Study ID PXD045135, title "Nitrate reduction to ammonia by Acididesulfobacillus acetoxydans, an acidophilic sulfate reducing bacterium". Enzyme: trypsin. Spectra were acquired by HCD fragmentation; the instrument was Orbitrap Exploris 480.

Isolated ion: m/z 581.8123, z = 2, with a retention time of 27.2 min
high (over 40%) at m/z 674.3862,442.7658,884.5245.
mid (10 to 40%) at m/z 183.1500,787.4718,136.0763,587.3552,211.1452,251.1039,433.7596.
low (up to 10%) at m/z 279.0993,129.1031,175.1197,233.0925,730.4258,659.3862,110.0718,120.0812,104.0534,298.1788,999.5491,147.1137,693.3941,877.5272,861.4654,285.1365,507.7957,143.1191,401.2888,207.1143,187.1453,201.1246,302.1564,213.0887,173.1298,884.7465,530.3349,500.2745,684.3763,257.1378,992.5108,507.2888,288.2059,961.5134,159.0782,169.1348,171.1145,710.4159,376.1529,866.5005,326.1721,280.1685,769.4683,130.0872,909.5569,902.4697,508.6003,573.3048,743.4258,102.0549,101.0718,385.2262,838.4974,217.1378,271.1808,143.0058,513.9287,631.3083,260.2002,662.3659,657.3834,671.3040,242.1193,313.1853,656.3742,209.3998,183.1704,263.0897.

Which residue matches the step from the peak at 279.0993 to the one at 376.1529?
The step is 97.0536; proline (P) has residue mass 97.0528 and matches it.

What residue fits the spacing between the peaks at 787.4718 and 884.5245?
That is a gap of 97.0527, so it matches proline (P) (residue mass 97.0528).

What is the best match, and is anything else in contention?
YDPLSGELIR - 99%

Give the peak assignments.
imm(E) 102.0549
imm(Y) 136.0763
LS-CO internal 173.1298
y1 175.1197
PL-CO internal 183.1500
LS internal 201.1246
PL internal 211.1452
DP internal 213.0887
a2 251.1039
y2-NH3 271.1808
b2 279.0993
PLS-H2O internal 280.1685
y2 288.2059
PLS internal 298.1788
DPL internal 326.1721
b3 376.1529
y3 401.2888
y8-H2O++ 433.7596
y8++ 442.7658
y9++ 500.2745
y4 530.3349
y5 587.3552
y6-H2O 656.3742
y6 674.3862
y7 787.4718
y8 884.5245
y9 999.5491

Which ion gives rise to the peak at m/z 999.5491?
The peak at m/z 999.5491 is assigned to y9, which represents the last 9 residues (DPLSGELIR), charge 1+.

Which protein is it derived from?
glycerol-3-phosphate dehydrogenase (DEACI_1301, A0A8S0W2E3), residues 499 to 508.

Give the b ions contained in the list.
b2 and b3.

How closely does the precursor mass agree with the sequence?
From the calculated m/z, 581.8088, an error of +6.1 ppm follows.